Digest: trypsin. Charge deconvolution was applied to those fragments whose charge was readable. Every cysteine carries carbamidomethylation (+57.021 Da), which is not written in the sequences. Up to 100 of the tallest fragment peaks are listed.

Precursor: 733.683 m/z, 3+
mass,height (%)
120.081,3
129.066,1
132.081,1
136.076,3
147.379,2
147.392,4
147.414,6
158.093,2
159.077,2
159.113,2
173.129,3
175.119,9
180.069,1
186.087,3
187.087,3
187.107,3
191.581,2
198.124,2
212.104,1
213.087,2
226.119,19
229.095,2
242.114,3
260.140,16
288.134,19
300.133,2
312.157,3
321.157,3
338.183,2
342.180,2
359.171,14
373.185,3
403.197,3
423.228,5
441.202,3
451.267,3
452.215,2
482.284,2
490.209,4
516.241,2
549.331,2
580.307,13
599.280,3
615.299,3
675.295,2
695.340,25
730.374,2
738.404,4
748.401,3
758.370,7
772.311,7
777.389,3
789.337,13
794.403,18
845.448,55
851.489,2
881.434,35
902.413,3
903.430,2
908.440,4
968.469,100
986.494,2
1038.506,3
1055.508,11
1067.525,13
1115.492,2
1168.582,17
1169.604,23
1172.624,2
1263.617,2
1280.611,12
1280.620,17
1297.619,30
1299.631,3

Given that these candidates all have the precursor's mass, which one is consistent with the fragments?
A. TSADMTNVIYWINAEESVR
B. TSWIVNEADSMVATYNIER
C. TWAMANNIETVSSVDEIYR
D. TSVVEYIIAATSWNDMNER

Option C. Per candidate, the matched b and y ions number 1 for A, 1 for B, 17 for C and 1 for D.

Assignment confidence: firm, 99%
Matched peaks:
136.076	imm. Y
158.093	y1-NH3
159.113	internal VS-CO
175.119	y1
186.087	internal AN
187.107	internal VS
229.095	internal NN
260.140	a2
288.134	b2
321.157	y2-NH3
338.183	y2
359.171	b3
451.267	y3
490.209	b4
580.307	y4
675.295	b6
695.340	y5
772.311	b7-NH3
789.337	b7
794.403	y6
881.434	y7
902.413	b8
968.469	y8
1067.525	y9
1115.492	b10-NH3
1168.582	y10
1280.611	y11-NH3
1297.619	y11